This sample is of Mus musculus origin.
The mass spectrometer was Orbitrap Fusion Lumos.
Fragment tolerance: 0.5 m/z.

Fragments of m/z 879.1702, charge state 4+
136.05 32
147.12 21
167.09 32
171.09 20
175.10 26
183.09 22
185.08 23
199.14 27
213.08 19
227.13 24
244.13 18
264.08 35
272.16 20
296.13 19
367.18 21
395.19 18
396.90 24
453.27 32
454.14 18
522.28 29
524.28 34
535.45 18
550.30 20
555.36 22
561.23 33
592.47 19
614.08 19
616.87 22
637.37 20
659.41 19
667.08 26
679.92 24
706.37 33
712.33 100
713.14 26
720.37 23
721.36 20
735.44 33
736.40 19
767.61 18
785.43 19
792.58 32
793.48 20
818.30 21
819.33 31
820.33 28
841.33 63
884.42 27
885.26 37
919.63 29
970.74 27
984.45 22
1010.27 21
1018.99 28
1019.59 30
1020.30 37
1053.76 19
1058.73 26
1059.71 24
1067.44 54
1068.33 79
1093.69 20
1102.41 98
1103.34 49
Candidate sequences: no peptide assigned
Neutral mass: 3512.652 Da